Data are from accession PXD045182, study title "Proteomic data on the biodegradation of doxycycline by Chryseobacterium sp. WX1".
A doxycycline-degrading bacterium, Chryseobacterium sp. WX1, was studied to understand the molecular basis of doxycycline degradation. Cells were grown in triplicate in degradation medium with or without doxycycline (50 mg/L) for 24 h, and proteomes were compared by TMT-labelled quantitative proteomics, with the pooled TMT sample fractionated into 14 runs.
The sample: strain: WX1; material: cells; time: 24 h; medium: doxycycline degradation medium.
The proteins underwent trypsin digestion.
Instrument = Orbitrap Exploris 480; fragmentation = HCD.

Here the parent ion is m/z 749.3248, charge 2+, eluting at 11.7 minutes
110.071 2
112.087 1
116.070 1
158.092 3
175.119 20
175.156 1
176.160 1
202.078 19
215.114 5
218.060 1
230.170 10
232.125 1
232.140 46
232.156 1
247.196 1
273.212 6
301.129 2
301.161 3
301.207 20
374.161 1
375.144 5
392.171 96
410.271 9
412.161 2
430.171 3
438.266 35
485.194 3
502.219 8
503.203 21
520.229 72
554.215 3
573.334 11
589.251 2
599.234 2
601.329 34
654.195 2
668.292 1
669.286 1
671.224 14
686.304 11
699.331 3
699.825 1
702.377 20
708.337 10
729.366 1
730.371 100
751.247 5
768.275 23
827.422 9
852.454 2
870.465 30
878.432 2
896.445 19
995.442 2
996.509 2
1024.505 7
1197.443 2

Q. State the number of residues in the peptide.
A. 10 residues.

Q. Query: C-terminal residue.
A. Arginine [R].

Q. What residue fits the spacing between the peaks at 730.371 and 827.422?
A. The interval measures 97.051 and matches proline (P), residue mass 97.053.

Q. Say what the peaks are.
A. y1 = 175.119 | y2 = 232.140 | y3 = 392.171 | y4 = 520.229 | y5 = 671.224 | y6 = 768.275 | y9 = 1197.443 | b1 = 301.207 | b2 = 438.266 | b3 = 601.329 | b4 = 730.371 | b5 = 827.422 | y1-NH3 = 158.092 | y2-NH3 = 215.114 | y3-H2O = 374.161 | y3-NH3 = 375.144 | y4-H2O = 502.219 | y4-NH3 = 503.203 | y5-NH3 = 654.195 | y6-NH3 = 751.247 | a1 = 273.212 | a2 = 410.271 | a3 = 573.334 | a4 = 702.377 | internal-C(cam)G = 218.060 | internal-HY = 301.129 | internal-HYE-H2O = 412.161 | internal-HYE = 430.171 | immonium H = 110.071 | immonium R-NH3 = 112.087 | cleaved tag = 230.170

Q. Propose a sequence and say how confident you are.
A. (tmt)-AHYEPC(triox)QC(cam)GR
Assignment confidence: 90%
Also possible: n/a

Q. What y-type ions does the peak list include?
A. y1, y2, y3, y4, y5, y6 and y9.

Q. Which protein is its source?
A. Phenylacetate--CoA ligase family protein (EG352_13450, A0AAD0YWR8, Chryseobacterium indologenes), residues 308 to 317 (not unique: other genes encoding it, 1).